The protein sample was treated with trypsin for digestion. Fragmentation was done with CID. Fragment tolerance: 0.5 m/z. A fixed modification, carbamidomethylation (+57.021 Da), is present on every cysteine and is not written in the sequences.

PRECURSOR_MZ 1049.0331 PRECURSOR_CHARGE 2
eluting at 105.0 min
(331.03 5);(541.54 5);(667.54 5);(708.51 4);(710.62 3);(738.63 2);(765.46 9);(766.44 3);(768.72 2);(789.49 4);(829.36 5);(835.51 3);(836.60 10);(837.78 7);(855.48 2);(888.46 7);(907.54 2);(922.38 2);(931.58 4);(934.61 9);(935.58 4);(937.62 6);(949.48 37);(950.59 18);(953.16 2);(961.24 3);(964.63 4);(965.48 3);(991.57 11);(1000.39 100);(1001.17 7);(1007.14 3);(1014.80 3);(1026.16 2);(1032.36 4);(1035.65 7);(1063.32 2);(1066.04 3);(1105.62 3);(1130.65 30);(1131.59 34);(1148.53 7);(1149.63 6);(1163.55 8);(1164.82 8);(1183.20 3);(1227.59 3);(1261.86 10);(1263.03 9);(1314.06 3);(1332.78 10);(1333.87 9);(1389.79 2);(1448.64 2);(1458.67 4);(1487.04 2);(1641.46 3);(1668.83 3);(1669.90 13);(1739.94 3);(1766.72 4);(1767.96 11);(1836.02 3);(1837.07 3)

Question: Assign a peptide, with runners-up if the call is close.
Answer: [Gln->pyro-Glu]-QIPTPEDAVTILAGS[Phospho]PLSPK
Match probability: 98%

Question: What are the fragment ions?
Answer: 1000.39 is precursor-H3PO4++, 949.48 is y9, 1131.59 is b11-NH3, 1130.65 is b11-H2O, 950.59 is y9 iso1, 1261.86 is b12, 1332.78 is b13, 836.60 is y8, 934.61 is b9, 1263.03 is b12 iso1, 765.46 is y7, 1163.55 is y11, 1164.82 is y12-H3PO4, 1148.53 is b11, 837.78 is y8 iso1, 1035.65 is b10, 1149.63 is b11 iso1, 667.54 is y7-H3PO4, 541.54 is y5, 935.58 is b9 iso1, 964.63 is y10-H3PO4, 708.51 is y6, 931.58 is y9-H2O, 766.44 is y7 iso1, 1836.02 is b18-H2O, 835.51 is b8, 1668.83 is b17-H3PO4, 965.48 is y10-H3PO4 iso1, 1389.79 is b14, 738.63 is y8-H3PO4